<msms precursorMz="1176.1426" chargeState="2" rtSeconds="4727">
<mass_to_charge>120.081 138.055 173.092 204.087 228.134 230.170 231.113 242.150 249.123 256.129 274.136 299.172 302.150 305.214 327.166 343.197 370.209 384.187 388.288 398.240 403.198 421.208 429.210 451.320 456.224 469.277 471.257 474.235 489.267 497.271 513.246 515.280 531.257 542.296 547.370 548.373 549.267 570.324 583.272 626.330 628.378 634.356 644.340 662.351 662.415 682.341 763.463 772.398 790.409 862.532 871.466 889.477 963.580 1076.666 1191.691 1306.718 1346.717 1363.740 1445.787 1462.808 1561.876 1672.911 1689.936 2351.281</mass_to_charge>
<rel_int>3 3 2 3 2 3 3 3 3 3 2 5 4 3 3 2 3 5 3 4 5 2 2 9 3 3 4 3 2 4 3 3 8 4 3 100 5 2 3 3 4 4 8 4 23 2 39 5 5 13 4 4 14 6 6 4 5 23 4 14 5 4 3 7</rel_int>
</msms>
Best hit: FTATAGIQVVGDDLTVTNPK[+304.2071] (99%)
Precursor mass error: +0.1 ppm | Share of listed intensity explained: 84% | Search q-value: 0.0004 | Order taken from the database: F1-T2, A3-T4, A5-G6
Peak annotations:
120.081	F immonium
173.092	int TA
228.134	int QV
231.113	b2-18
242.150	int IQ
249.123	b2
299.172	int GIQ
302.150	b3-18
305.214	whole tag
343.197	int TAGI
370.209	int AGIQ
398.240	int GIQV
403.198	b4-18
421.208	b4
451.320	y1
474.235	b5-18
531.257	b6-18
548.373	y2
549.267	b6
634.356	a7
644.340	b7-18
662.351	b7
662.415	y3
763.463	y4
772.398	b8-18
790.409	b8
862.532	y5
871.466	b9-18
889.477	b9
963.580	y6
1076.666	y7
1191.691	y8
1306.718	y9
1346.717	y10-17
1363.740	y10
1445.787	y11-17
1462.808	y11
1561.876	y12
1672.911	y13-17
1689.936	y13
2351.281	precursor

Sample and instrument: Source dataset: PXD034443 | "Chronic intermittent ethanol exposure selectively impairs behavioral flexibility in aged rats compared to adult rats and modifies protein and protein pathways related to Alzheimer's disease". Sample from Rattus norvegicus. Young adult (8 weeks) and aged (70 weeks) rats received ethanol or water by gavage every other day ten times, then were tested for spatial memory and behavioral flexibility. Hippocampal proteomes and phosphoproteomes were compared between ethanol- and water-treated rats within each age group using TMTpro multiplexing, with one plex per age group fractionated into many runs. Recorded for this sample: material: hippocampus; time: young adult (8 weeks old at start); tmt mix: ethanol gavage and water gavage rats; fraction: 21. The digesting enzyme was trypsin. Acquisition instrument: Q Exactive HF.